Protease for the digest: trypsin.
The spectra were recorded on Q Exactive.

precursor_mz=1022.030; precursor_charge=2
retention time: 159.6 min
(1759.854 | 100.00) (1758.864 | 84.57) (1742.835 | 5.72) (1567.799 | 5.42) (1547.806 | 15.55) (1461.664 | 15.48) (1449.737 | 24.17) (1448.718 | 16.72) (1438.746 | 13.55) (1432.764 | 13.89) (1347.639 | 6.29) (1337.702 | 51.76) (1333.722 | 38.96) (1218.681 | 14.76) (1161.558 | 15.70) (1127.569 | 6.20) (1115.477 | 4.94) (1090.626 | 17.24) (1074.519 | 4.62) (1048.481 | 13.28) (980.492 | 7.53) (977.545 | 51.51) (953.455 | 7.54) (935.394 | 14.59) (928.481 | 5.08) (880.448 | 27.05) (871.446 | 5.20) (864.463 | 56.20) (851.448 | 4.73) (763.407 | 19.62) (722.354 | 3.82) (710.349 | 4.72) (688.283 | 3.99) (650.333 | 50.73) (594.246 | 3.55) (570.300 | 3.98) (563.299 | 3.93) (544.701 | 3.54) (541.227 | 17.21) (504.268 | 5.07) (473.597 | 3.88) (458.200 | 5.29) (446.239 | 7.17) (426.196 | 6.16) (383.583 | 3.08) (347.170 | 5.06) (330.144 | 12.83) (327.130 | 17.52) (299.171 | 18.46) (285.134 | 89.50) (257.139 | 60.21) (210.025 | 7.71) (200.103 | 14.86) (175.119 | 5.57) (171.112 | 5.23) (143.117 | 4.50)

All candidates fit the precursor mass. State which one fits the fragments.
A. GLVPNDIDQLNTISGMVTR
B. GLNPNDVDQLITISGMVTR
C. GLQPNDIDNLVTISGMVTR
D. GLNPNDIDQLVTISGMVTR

B, peptide GLNPNDVDQLITISGMVTR. Count the b and y ions that match: 6 for A, 13 for B, 7 for C and 8 for D.

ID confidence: 0.99
Labelled peaks: 175.12 -> y_1, 563.30 -> y_5, 650.33 -> y_6, 763.41 -> y_7, 864.46 -> y_8, 977.55 -> y_9, 1090.63 -> y_10, 1218.68 -> y_11, 1333.72 -> y_12, 1432.76 -> y_13, 1547.81 -> y_14, 171.11 -> b_2, 710.35 -> b_7, 871.45 -> y_16-NH3 2+, 928.48 -> y_17-NH3 2+, 594.25 -> b_6-NH3, 143.12 -> a_2, 327.13 -> internal PND, 426.20 -> internal PNDV, 541.23 -> internal PNDVD